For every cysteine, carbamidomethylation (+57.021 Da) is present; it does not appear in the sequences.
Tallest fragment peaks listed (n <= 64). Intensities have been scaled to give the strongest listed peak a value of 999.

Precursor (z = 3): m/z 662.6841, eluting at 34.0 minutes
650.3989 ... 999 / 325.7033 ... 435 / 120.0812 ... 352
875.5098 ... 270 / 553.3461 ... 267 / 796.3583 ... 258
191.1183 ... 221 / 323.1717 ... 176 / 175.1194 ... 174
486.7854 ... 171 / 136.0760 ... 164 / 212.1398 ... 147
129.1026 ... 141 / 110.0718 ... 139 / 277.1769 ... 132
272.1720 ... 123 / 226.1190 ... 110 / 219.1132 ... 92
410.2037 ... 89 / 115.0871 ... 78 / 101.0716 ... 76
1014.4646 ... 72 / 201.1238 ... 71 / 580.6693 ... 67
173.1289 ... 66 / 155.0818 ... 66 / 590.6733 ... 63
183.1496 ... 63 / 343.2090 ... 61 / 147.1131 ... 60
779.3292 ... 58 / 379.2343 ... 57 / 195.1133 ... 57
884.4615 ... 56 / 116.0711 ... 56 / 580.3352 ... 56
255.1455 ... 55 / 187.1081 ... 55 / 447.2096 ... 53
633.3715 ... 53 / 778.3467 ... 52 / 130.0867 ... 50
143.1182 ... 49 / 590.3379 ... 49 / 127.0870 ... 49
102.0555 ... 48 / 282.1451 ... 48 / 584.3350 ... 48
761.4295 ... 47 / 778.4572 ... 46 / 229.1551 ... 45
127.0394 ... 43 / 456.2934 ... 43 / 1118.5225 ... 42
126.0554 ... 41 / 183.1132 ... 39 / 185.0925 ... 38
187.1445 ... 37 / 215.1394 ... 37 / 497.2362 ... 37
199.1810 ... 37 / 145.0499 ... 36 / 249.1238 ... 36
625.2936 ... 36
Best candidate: AFPPSQSQGGGPPQPPLAPR
Confidence: 99%
Next best: n/a
PTMs: none; Theoretical neutral mass: 1985.0119 Da; Share of listed intensity explained: 66%; Bond coverage: 10 of 19; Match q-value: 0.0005; Measured neutral mass: 1985.030 Da; Stretches of unproven order: A1-F2, P3-G11
Ion assignments: 101.0716 [immonium Q] | 120.0812 [immonium F] | 127.0870 [internal-GP-CO] | 155.0818 [internal-GP] | 175.1194 [y1] | 185.0925 [internal-PS] | 191.1183 [a2] | 195.1133 [internal-PP] | 219.1132 [b2] | 226.1190 [internal-PQ] | 255.1455 [y2-NH3] | 272.1720 [y2] | 277.1769 [y5++] | 282.1451 [internal-PPS] | 323.1717 [internal-PPQ] | 325.7033 [y6++] | 343.2090 [y3] | 379.2343 [internal-PPLA] | 410.2037 [internal-PPSQ] | 456.2934 [y4] | 486.7854 [y9++] | 497.2362 [internal-PPSQS] | 553.3461 [y5] | 625.2936 [internal-PPSQSQ] | 633.3715 [y6-NH3] | 650.3989 [y6] | 761.4295 [y7-NH3] | 778.4572 [y7] | 875.5098 [y8] | 884.4615 [y18++] | 1014.4646 [b11]

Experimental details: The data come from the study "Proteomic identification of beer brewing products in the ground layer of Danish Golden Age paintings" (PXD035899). Sample details: material: painting ground layer (canvas). Digestion protease: trypsin. Note that the data were acquired on Q Exactive HF with HCD fragmentation.